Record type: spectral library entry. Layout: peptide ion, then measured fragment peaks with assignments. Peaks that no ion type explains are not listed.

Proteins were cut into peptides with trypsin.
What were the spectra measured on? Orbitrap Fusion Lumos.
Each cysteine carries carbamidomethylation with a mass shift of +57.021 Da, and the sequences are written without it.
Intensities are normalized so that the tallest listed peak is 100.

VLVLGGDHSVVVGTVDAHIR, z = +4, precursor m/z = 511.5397
175.12 10 y1
185.16 75 a2
201.12 11 internal TV
213.16 51 b2
251.15 8 internal HI
312.23 8 b3
425.26 9 y3
496.30 50 y4
611.33 86 y5
710.39 45 y6
811.44 28 y7
851.43 9 y8-NH3
868.46 100 y8
949.51 11 y9-H2O
967.53 41 y9
1066.60 26 y10
1165.67 10 y11
1601.80 9 y16-NH3
1713.90 20 y17-H2O
1731.91 28 y17
Est. probability: 99%

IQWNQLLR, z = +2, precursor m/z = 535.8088
159.09 3 immonium W
175.12 7 y1
214.16 1 a2
225.12 7 b2-NH3
242.15 13 b2
243.11 2 internal NQ
271.18 1 y2-NH3
288.20 5 y2
301.13 1 internal WN
401.29 4 y3
429.19 3 internal QWN
512.32 2 y4-NH3
529.35 6 y4
542.27 2 b4
626.36 3 y5-NH3
643.39 20 y5
812.44 7 y6-NH3
829.47 100 y6
940.50 15 y7-NH3
957.53 14 y7
Est. probability: 99%

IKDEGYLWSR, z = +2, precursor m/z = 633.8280
175.12 3 y1
242.19 3 b2
245.13 1 y2-NH3
262.15 2 y2
302.10 2 internal DEG
357.21 3 b3
431.20 3 y3-NH3
448.23 5 y3
465.16 2 internal DEGY
544.29 1 y4-NH3
561.31 6 y4
568.28 1 y9-H2O++
706.34 1 b6
724.38 5 y5
781.40 25 y6
892.43 5 y7-H2O
910.44 34 y7
1007.46 3 y8-H2O
1008.45 3 y8-NH3
1025.47 100 y8
1136.54 7 y9-NH3
1153.56 39 y9
1266.65 6 precursor
Est. probability: 99%

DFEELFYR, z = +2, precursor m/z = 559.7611
120.08 23 immonium F
136.08 4 immonium Y
175.12 12 y1
215.14 3 internal EL-CO
233.16 3 internal LF-CO
235.11 100 a2
241.08 3 internal EE-H2O
243.13 4 internal EL
249.12 3 internal FE-CO
259.09 7 internal EE
261.16 3 internal LF
263.10 20 b2
277.12 3 internal FE
321.16 8 y2-NH3
338.18 12 y2
354.17 3 internal EEL-H2O
372.18 4 internal EEL
390.20 2 internal ELF
392.15 6 b3
468.22 4 y3-NH3
485.25 29 y3
521.19 2 b4
598.34 41 y4
709.37 8 y5-H2O
727.37 62 y5
838.41 18 y6-H2O
856.42 98 y6
Est. probability: 99%

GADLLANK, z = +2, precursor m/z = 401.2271
129.07 33 b2
129.10 100 y1-H2O
130.09 32 y1-NH3
147.11 53 y1
244.09 22 b3
261.16 35 y2
315.17 42 y3-NH3
332.19 29 y3
445.27 20 y4
673.38 16 y6
Est. probability: 99%

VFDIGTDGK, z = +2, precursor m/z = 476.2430
120.08 84 immonium F
129.10 19 y1-H2O
130.09 5 y1-NH3
147.11 11 y1
201.12 16 internal DI-CO
204.13 37 y2
219.15 82 a2
229.12 10 internal DI
247.14 18 b2
263.10 12 internal FD
286.14 7 internal DIG
319.16 29 y3
362.17 21 b3
387.19 7 internal DIGT
420.21 16 y4
459.22 19 y5-H2O
572.31 9 y6-H2O
590.32 57 y6
687.33 10 y7-H2O
688.32 6 y7-NH3
705.34 100 y7
834.40 6 y8-H2O
852.41 51 y8
Est. probability: 99%